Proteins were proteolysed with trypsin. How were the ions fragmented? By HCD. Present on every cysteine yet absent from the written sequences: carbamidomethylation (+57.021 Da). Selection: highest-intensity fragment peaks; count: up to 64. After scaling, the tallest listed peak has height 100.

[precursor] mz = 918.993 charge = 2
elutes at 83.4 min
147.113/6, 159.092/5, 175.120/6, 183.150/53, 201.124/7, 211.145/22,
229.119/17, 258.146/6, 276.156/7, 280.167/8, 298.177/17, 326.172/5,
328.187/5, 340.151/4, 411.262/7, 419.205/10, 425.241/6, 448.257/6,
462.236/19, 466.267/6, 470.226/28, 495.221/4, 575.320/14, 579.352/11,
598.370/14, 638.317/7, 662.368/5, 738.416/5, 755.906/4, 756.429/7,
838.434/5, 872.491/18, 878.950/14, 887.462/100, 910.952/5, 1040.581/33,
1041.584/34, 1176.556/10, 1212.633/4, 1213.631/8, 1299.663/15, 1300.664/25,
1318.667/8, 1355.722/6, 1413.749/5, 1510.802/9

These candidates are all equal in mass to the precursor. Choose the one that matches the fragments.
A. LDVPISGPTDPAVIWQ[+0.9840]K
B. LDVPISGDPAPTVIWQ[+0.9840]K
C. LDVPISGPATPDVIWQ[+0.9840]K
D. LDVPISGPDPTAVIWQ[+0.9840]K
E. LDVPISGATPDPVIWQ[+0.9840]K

It is B, LDVPISGDPAPTVIWQ[+0.9840]K.

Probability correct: 99%
Fragment annotation: y1+ = 147.113, Imm-W = 159.092, a2+ = 201.124, b2+ = 229.119, y2-H2O+ = 258.146, y2+ = 276.156, PIS-H2O internal = 280.167, PIS internal = 298.177, b3+ = 328.187, PTVI internal = 411.262, b4+ = 425.241, y3+ = 462.236, PAPTV internal = 466.267, PISGD internal = 470.226, y4+ = 575.320, PAPTVI internal = 579.352, y7+ = 872.491, y9+ = 1040.581, y9+ iso1 = 1041.584, y11+ = 1212.633, y12+ = 1299.663